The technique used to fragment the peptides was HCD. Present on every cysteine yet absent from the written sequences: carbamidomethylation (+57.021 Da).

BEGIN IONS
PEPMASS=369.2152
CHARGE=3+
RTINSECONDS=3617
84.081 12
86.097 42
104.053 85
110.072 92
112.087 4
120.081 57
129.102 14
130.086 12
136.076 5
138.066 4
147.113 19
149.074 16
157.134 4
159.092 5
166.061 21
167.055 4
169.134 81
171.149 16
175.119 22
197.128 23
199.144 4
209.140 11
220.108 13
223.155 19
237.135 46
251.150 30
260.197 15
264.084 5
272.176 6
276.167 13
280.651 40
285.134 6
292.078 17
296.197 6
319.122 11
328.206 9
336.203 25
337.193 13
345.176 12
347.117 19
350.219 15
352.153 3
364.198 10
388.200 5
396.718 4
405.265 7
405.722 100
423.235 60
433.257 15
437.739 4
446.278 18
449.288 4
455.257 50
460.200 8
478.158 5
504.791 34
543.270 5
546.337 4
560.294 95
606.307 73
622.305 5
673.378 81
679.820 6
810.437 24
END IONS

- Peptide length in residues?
  9 amino acid residues.

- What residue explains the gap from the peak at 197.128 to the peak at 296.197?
  Gap 99.069: valine (V), residue mass 99.068.

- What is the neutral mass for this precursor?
  In daltons, 1104.624, from (m/z − 1.00728) × 3.

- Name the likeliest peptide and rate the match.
  PVVHLHFTR, probability 0.99

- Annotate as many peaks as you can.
  immonium L/I: 86.10
immonium H: 110.07
immonium R-NH3: 112.09
immonium F: 120.08
a2: 169.13
int VV-CO: 171.15
y1: 175.12
b2: 197.13
int VV: 199.14
int VH-CO: 209.14
int HL-CO: 223.16
int VH: 237.14
int HL: 251.15
y2: 276.17
y4++: 280.65
int HF: 285.13
b3: 296.20
int VVH: 336.20
y5++: 337.19
int VHL: 350.22
y6-H2O++: 396.72
y6++: 405.72
y3: 423.24
b4: 433.26
int VVHL: 449.29
y7++: 455.26
y8++: 504.79
y4-NH3: 543.27
b5: 546.34
y4: 560.29
y5: 673.38
y6: 810.44

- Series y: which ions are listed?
  y1, y2, y3, y4, y5, y6, y7 and y8.

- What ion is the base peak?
  m/z 405.722 is y6++: the last 6 residues (HLHFTR), charge 2+.